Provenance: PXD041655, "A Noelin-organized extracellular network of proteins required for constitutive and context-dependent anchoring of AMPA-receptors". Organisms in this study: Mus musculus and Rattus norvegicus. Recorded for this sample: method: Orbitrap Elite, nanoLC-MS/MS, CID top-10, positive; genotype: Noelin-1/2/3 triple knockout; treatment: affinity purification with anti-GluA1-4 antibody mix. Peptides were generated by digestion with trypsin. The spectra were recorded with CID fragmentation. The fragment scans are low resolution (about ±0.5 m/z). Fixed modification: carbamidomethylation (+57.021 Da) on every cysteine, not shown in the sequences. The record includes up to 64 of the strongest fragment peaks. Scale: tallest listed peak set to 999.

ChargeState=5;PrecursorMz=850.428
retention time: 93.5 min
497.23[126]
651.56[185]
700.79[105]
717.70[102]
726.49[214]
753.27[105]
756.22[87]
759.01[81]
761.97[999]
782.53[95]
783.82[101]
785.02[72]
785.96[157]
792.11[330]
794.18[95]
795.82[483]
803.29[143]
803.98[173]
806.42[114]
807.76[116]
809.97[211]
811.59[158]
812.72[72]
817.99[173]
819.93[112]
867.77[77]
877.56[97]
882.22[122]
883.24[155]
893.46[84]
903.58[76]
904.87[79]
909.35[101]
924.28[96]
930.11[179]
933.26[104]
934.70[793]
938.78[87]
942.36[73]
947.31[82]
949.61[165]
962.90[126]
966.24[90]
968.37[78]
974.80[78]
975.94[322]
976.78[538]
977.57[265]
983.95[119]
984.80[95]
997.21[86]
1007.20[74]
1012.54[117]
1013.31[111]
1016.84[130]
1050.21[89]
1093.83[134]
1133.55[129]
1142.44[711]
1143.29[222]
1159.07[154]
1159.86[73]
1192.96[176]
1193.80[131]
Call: SVNTITSFCGTLHVSFITPSFPTDGTHPFVIQMRPDLK (0.90)
PTMs: only the fixed ones
Formula: C192H295N49O56S2
Bonds covered: 5 of 37
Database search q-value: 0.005
Precursor neutral mass: 4247.104 Da
Residues the ladder does not order: S1-I17, S20-F21, P22-T23, D24-K38
Peak annotations:
* 497.23 = b5-18
* 761.97 = y20^3
* 795.82 = y21^3
* 877.56 = y15^2
* 933.26 = b17^2
* 976.78 = y17^2
* 1093.83 = y19^2
* 1142.44 = y20^2
* 1192.96 = y21^2